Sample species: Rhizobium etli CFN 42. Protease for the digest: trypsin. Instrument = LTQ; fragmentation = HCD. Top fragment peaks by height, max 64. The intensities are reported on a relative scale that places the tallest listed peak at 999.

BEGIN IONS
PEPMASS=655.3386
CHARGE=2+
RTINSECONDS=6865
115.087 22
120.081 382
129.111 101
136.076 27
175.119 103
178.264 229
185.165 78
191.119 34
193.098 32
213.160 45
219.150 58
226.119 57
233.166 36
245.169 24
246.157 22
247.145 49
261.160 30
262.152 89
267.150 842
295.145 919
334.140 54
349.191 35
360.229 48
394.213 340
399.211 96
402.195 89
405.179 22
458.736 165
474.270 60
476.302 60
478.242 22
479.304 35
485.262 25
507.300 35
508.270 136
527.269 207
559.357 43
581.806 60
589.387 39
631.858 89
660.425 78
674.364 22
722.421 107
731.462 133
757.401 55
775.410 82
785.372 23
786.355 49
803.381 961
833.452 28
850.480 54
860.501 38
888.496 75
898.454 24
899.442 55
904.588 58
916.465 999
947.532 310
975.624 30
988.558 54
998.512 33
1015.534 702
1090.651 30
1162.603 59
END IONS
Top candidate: FFVLFEQHSR, probability 99%
Mods: none
Elemental formula: C63H88N16O15
Explained intensity: 76%
Bond coverage: 8 of 9
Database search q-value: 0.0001
Taxon: Rhizobium etli
Observed mass: 1308.663 Da
Residues whose order the peaks leave open: F5-E6
Fragment matches: immonium F = 120.081 | y1 = 175.119 | int VL-CO = 185.165 | int VL = 213.160 | int FV-CO = 219.150 | int LF-CO = 233.166 | int FV = 247.145 | int LF = 261.160 | y2 = 262.152 | a2 = 267.150 | b2 = 295.145 | int FVL = 360.229 | b3 = 394.213 | y3 = 399.211 | y6^2 = 402.195 | int FEQ = 405.179 | y7^2 = 458.736 | a4 = 479.304 | b4 = 507.300 | y8^2 = 508.270 | y4 = 527.269 | y9^2 = 581.806 | y6-H2O = 785.372 | y6-NH3 = 786.355 | y6 = 803.381 | y7-H2O = 898.454 | y7-NH3 = 899.442 | y7 = 916.465 | y8-NH3 = 998.512 | y8 = 1015.534 | y9 = 1162.603
Probably mixed in: GYTRPVTLQPQYSLLAR, charge 3, m/z 655.03; its peaks: y2 = 246.157 | b4 = 478.242 | y5 = 559.357 | b6 = 674.364 | y6 = 722.421 | b7 = 775.410 | y7 = 850.480 | b8 = 888.496 | y8 = 947.532